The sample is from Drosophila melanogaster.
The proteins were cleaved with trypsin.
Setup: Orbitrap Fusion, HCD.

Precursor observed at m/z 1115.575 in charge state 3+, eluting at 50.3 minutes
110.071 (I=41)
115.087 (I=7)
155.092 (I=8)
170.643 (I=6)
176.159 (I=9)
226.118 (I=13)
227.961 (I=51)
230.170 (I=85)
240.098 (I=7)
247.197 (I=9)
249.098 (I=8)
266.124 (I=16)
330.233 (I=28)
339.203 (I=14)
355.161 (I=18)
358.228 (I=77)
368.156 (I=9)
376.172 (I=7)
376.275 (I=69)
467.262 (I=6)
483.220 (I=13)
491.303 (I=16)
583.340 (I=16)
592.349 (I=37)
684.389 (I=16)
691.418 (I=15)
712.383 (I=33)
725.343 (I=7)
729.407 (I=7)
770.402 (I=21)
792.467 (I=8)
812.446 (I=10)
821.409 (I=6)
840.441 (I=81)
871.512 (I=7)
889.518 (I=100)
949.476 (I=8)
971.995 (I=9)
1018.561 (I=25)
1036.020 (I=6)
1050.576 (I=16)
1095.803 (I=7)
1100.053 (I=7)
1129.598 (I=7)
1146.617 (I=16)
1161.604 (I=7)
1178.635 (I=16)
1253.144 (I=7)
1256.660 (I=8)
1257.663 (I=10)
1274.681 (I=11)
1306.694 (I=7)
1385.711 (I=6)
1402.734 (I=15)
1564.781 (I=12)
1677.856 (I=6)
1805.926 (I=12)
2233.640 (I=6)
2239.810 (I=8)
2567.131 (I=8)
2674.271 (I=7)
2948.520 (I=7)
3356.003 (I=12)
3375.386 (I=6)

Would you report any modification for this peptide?
Yes, this peptide has a TMT 6/10/11-plex tag on the N-terminus and a TMT 6/10/11-plex tag on K24.

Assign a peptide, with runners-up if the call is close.
(tmt)-QPQEQPLQQEELQHQQQEPTVTDK(tmt)
Match confidence: 99%

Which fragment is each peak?
110.07 [H immonium] | 226.12 [int. PQ] | 230.17 [tag ion] | 266.12 [int. QH] | 330.23 [a1] | 339.20 [int. QPL] | 355.16 [int. PQE] | 358.23 [b1] | 376.28 [y1] | 467.26 [int. QPLQ] | 483.22 [int. PQEQ] | 491.30 [y2] | 583.34 [b3] | 592.35 [y3] | 684.39 [a4] | 691.42 [y4] | 712.38 [b4] | 725.34 [int. PLQQEE] | 770.40 [y11++] | 792.47 [y5] | 812.45 [a5] | 840.44 [b5] | 871.51 [y6-H2O] | 889.52 [y6] | 972.00 [b14++] | 1018.56 [y7] | 1036.02 [b15++] | 1050.58 [b7] | 1100.05 [b16++] | 1129.60 [y8-NH3] | 1146.62 [y8] | 1161.60 [b8-NH3] | 1178.64 [b8] | 1253.14 [y19++] | 1256.66 [y9-H2O] | 1257.66 [y9-H2O M+1] | 1274.68 [y9] | 1306.69 [b9] | 1385.71 [y10-NH3] | 1402.73 [y10] | 1564.78 [b11] | 1677.86 [b12] | 1805.93 [b13]

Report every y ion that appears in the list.
y1, y2, y3, y4, y5, y6, y7, y8, y9, y10, y11 and y19.

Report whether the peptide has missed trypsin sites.
Zero.

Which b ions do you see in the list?
b1, b3, b4, b5, b7, b8, b9, b11, b12, b13, b14, b15 and b16.